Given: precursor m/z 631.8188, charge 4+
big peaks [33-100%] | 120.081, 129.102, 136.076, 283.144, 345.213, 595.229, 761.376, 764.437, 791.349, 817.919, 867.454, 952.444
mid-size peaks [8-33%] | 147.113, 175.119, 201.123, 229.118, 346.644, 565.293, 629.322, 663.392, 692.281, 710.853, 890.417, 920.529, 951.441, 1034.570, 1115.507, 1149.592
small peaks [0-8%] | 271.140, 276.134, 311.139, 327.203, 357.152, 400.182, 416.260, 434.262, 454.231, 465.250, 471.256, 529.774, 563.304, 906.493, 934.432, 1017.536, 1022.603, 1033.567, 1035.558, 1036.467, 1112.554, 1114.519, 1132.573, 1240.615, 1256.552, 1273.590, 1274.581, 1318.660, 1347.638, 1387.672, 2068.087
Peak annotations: [(761.376, "y12++"), (136.076, "Imm-Y"), (867.454, "y14++"), (817.919, "y13++"), (595.229, "b4"), (791.349, "b6"), (710.853, "y11++"), (692.281, "b5"), (890.417, "b7"), (175.119, "y1"), (629.322, "y10++"), (346.644, "b5++"), (565.293, "y9++"), (465.250, "y7++"), (416.260, "y3"), (529.774, "y8++"), (1112.554, "y9-NH3"), (1240.615, "y10-NH3")]
Candidate: RYC[Carbamidomethyl]DPVVLTYQAERMPEQIR
Conf.: very high, 99%
Calculated monoisotopic mass: 2523.2362 Da
Precursor mass error: +3.9 ppm
Explained intensity: 47%
Backbone bonds with an ion: 12 of 19
Source protein: CCR4-NOT transcription complex subunit 1 (CNOT1, A5YKK6)
Organism: Homo sapiens
Observed mass: 2523.246 Da
Order not shown by the fragments: R1-D4, R14-E17, Q18-I19

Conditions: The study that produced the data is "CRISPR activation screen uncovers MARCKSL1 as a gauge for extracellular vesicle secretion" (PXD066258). Species sampled: Homo sapiens. The proteins underwent trypsin digestion. Spectra were acquired by HCD fragmentation.